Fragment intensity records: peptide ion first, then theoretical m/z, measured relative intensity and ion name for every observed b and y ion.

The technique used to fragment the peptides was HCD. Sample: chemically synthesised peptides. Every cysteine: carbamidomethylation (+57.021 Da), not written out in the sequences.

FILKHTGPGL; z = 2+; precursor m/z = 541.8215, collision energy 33
935.567 ... 9.0 [y9]
822.483 ... 100.0 [y8]
797.467 ... 13.0 [b7]
740.445 ... 6.0 [b6]
709.399 ... 43.0 [y7]
639.398 ... 2.0 [b5]
581.304 ... 37.0 [y6]
476.274 ... 5.0 [b9++]
468.287 ... 20.0 [y9++]
447.763 ... 3.0 [b8++]
444.245 ... 12.0 [y5]
411.745 ... 27.0 [y8++]
399.237 ... 3.0 [b7++]
374.244 ... 4.0 [b3]
355.203 ... 4.0 [y7++]
343.198 ... 12.0 [y4]
286.176 ... 38.0 [y3]
261.160 ... 41.0 [b2]
189.123 ... 2.0 [y2]
132.102 ... 3.0 [y1]

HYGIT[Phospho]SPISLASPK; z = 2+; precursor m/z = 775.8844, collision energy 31
1250.639 ... 20.0 [y12]
1220.571 ... 5.0 [b11]
1080.534 ... 5.0 [y10]
899.520 ... 27.0 [y9]
812.488 ... 30.0 [y8]
739.281 ... 5.0 [b6]
602.351 ... 16.0 [y6]
515.319 ... 7.0 [y5]
471.235 ... 21.0 [b4]
402.235 ... 6.0 [y4]
358.151 ... 13.0 [b3]
331.198 ... 27.0 [y3]
301.130 ... 100.0 [b2]
244.166 ... 68.0 [y2]
147.113 ... 13.0 [y1]

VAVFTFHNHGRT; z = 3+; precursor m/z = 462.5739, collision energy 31
969.465 ... 33.0 [y8]
868.417 ... 43.0 [y7]
721.349 ... 55.0 [y6]
643.823 ... 36.0 [y11++]
608.305 ... 55.0 [y10++]
584.290 ... 92.0 [y5]
558.770 ... 100.0 [y9++]
485.236 ... 88.0 [y8++]
470.247 ... 44.0 [y4]
434.712 ... 42.0 [y7++]
361.178 ... 55.0 [y6++]
333.188 ... 36.0 [y3]
171.113 ... 89.0 [b2]
120.066 ... 85.0 [y1]

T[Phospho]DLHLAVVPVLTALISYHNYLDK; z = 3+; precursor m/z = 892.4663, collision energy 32
1746.943 ... 13.0 [y15]
1437.737 ... 32.0 [y12]
1336.690 ... 27.0 [y11]
1265.652 ... 39.0 [y10]
1152.568 ... 78.0 [y9]
1125.570 ... 18.0 [b10]
1039.484 ... 100.0 [y8]
1008.562 ... 11.0 [y18++]
952.452 ... 27.0 [y7]
929.449 ... 46.0 [b8]
923.509 ... 10.0 [y16++]
873.975 ... 39.0 [y15++]
789.389 ... 37.0 [y6]
719.372 ... 16.0 [y12++]
670.355 ... 8.0 [b12++]
668.848 ... 10.0 [y11++]
652.330 ... 30.0 [y5]
633.330 ... 48.0 [y10++]
576.788 ... 12.0 [y9++]
563.289 ... 7.0 [b10++]
538.287 ... 9.0 [y4]
513.755 ... 10.0 [b9++]
375.224 ... 7.0 [y3]
262.140 ... 22.0 [y2]
147.113 ... 28.0 [y1]

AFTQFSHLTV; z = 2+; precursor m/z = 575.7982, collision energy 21
1033.510 ... 25.0 [b9]
932.462 ... 100.0 [b8]
831.436 ... 24.0 [y7]
703.377 ... 34.0 [y6]
682.320 ... 9.0 [b6]
556.309 ... 20.0 [y5]
540.280 ... 14.0 [y9++]
517.259 ... 48.0 [b9++]
469.277 ... 12.0 [y4]
466.745 ... 49.0 [y8++]
448.219 ... 6.0 [b4]
320.160 ... 19.0 [b3]
219.134 ... 28.0 [y2]
219.113 ... 50.0 [b2]
118.086 ... 18.0 [y1]

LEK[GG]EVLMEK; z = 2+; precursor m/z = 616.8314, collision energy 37
1119.571 ... 14.0 [y8]
990.529 ... 38.0 [y7]
748.391 ... 77.0 [y6]
713.383 ... 12.0 [b5]
619.348 ... 58.0 [y5]
520.280 ... 70.0 [y4]
485.272 ... 37.0 [b3]
407.196 ... 90.0 [y3]
276.155 ... 74.0 [y2]
147.113 ... 100.0 [y1]

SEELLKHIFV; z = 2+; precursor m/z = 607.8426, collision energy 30
1097.599 ... 17.0 [b9]
998.603 ... 25.0 [y8]
950.531 ... 61.0 [b8]
869.561 ... 17.0 [y7]
837.446 ... 27.0 [b7]
756.477 ... 18.0 [y6]
643.393 ... 32.0 [y5]
572.293 ... 15.0 [b5]
549.303 ... 63.0 [b9++]
515.298 ... 25.0 [y4]
499.805 ... 22.0 [y8++]
475.769 ... 54.0 [b8++]
459.209 ... 27.0 [b4]
419.227 ... 29.0 [b7++]
346.124 ... 65.0 [b3]
265.155 ... 100.0 [y2]
217.082 ... 92.0 [b2]
118.086 ... 27.0 [y1]

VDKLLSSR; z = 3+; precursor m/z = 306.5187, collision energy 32
575.351 ... 100.0 [y5]
462.267 ... 99.0 [y4]
456.282 ... 6.0 [b4]
352.227 ... 3.0 [y6++]
349.183 ... 74.0 [y3]
343.198 ... 1.0 [b3]
262.151 ... 17.0 [y2]
215.103 ... 2.0 [b2]
175.119 ... 40.0 [y1]

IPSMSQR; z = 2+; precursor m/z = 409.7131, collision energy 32
705.335 ... 57.0 [y6]
608.282 ... 100.0 [y5]
521.250 ... 33.0 [y4]
390.210 ... 16.0 [y3]
353.171 ... 81.0 [y6++]
303.178 ... 2.0 [y2]
298.176 ... 1.0 [b3]
211.144 ... 6.0 [b2]
175.119 ... 38.0 [y1]

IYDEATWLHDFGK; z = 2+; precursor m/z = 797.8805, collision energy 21
1448.648 ... 16.1 [b12]
1391.627 ... 24.7 [b11]
1318.606 ... 90.1 [y11]
1244.558 ... 50.6 [b10]
1203.579 ... 27.1 [y10]
1129.531 ... 24.7 [b9]
1074.537 ... 53.1 [y9]
1003.500 ... 100.0 [y8]
902.452 ... 81.5 [y7]
879.388 ... 18.5 [b7]
741.338 ... 69.1 [y12++]
716.373 ... 54.3 [y6]
693.309 ... 16.1 [b6]
659.807 ... 67.9 [y11++]
603.289 ... 54.3 [y5]
602.293 ... 17.3 [y10++]
592.261 ... 45.7 [b5]
521.224 ... 19.8 [b4]
466.230 ... 28.4 [y4]
392.182 ... 28.4 [b3]
351.203 ... 65.4 [y3]
277.155 ... 42.0 [b2]
204.134 ... 25.9 [y2]
147.113 ... 16.1 [y1]

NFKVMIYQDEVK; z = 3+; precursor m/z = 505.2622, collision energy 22
1025.497 ... 3.0 [y8]
896.470 ... 8.0 [b7]
894.457 ... 15.0 [y7]
781.373 ... 100.0 [y6]
733.407 ... 59.0 [b6]
700.368 ... 22.0 [y11++]
634.803 ... 1.0 [b10++]
626.834 ... 33.0 [y10++]
620.323 ... 63.0 [b5]
618.309 ... 80.0 [y5]
562.786 ... 4.0 [y9++]
513.252 ... 4.0 [y8++]
512.768 ... 3.0 [b8++]
490.251 ... 40.0 [y4]
489.282 ... 8.0 [b4]
448.739 ... 5.0 [b7++]
447.732 ... 7.0 [y7++]
391.190 ... 52.0 [y6++]
375.224 ... 3.0 [y3]
367.207 ... 7.0 [b6++]
310.665 ... 5.0 [b5++]
309.658 ... 6.0 [y5++]
262.119 ... 6.0 [b2]
246.181 ... 8.0 [y2]
147.113 ... 7.0 [y1]

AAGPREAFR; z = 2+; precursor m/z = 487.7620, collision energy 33
800.405 ... 42.0 [b8]
653.337 ... 28.0 [b7]
582.299 ... 15.0 [b6]
522.267 ... 27.0 [y4]
452.243 ... 10.0 [y8++]
416.725 ... 14.0 [y7++]
393.224 ... 24.0 [y3]
388.214 ... 6.0 [y6++]
322.187 ... 9.0 [y2]
200.103 ... 7.0 [b3]
175.119 ... 100.0 [y1]
143.081 ... 35.0 [b2]

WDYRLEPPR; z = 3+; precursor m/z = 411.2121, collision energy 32
611.351 ... 11.0 [y5]
523.275 ... 69.0 [y8++]
498.267 ... 6.0 [y4]
465.761 ... 100.0 [y7++]
384.230 ... 5.0 [y6++]
369.224 ... 53.0 [y3]
272.172 ... 7.0 [y2]
185.116 ... 2.0 [y3++]
175.119 ... 19.0 [y1]

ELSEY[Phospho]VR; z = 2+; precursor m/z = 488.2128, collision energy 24
846.376 ... 2.0 [y6]
733.292 ... 97.0 [y5]
646.260 ... 29.0 [y4]
517.217 ... 46.0 [y3]
423.691 ... 6.0 [y6++]
367.149 ... 100.0 [y5++]
323.633 ... 3.0 [y4++]
274.187 ... 15.0 [y2]
243.134 ... 16.0 [b2]
175.119 ... 7.0 [y1]